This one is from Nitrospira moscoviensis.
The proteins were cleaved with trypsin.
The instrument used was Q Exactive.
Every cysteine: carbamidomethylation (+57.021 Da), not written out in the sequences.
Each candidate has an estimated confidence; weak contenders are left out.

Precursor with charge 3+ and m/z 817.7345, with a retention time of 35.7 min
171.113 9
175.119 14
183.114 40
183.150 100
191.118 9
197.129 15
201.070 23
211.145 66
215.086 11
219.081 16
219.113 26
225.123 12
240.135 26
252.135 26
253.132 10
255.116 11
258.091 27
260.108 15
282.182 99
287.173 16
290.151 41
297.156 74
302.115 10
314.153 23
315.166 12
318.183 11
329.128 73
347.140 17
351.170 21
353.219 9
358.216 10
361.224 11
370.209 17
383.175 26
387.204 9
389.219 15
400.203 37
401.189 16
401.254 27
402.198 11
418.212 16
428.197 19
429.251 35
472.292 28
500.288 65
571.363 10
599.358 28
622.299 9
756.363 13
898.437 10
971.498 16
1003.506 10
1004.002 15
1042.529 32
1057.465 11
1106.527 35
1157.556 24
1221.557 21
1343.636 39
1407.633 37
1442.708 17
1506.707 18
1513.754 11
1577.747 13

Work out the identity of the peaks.
351.170  y3 +GM(ox)K
622.299  y5 +RN(deam)
1106.527  y10
1221.557  y11 +D
1407.633  y12 +W
1506.707  y13 +V
1577.747  y14 +A
898.437  y16 2+ +AF
1003.506  y18 2+ +PI
260.108  b3 +AGM
347.140  b4 +S
287.173  y3-CH4SO
402.198  y4-CH4SO
1042.529  y10-CH4SO
1157.556  y11-CH4SO
1343.636  y12-CH4SO
1442.708  y13-CH4SO
1513.754  y14-CH4SO
971.498  y18-CH4SO 2+
329.128  b4-H2O
428.197  b5-H2O
1004.002  y18 2+ iso1

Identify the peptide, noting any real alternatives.
AGMSVPIAFAVWDGANIERN(deam)GM(ox)K
Posterior probability: 98%

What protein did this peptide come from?
Putative Nitrite oxidoreductase, membrane subunit (NITMOv2_3624, A0A0K2GGE5), residues 284 to 306.

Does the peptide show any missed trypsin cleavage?
Yes, 1; the enzyme did not cut after R19.